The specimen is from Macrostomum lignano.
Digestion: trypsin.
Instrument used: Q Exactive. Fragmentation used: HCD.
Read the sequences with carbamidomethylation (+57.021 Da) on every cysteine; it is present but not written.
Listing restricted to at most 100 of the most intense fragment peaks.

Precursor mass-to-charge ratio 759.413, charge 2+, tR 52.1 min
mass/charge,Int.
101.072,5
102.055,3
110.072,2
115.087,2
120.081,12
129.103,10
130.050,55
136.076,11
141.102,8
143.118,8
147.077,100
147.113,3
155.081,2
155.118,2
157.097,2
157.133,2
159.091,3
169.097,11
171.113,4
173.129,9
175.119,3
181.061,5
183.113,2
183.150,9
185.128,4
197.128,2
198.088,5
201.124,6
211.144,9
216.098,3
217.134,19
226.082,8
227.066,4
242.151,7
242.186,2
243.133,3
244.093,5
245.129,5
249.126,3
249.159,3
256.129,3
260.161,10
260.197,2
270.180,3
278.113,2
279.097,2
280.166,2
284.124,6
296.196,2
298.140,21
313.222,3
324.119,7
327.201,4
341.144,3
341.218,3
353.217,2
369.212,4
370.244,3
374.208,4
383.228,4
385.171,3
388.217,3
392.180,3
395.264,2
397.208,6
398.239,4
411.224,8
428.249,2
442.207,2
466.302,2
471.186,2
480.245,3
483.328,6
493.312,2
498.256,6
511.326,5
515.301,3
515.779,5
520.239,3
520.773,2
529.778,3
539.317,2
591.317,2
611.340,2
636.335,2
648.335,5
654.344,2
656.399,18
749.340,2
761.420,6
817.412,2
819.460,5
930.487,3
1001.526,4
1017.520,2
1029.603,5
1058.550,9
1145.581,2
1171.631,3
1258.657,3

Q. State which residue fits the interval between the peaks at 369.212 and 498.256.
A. With a residue mass of 129.043, glutamate (E) matches the gap of 129.044.

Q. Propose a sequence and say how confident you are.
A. {"LSPAEIKDYLAGIQ": "99%"}

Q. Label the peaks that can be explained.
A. 101.072 imm(Q) | 102.055 imm(E) | 130.050 y_1-NH3 | 136.076 imm(Y) | 147.077 y_1 | 173.129 a_2 | 183.113 b_2-H2O | 201.124 b_2 | 242.151 y_2-H2O | 243.133 y_2-NH3 | 256.129 internal SPA | 260.161 y_2 | 270.180 a_3 | 280.166 b_3-H2O | 298.140 internal PAE | 341.218 a_4 | 369.212 b_4 | 385.171 internal SPAE | 388.217 y_4 | 392.180 internal DYL | 411.224 internal PAEI | 480.245 b_5-H2O | 498.256 b_5 | 539.317 internal PAEIK | 611.340 b_6 | 654.344 internal PAEIKD | 1017.520 b_9 | 1258.657 b_12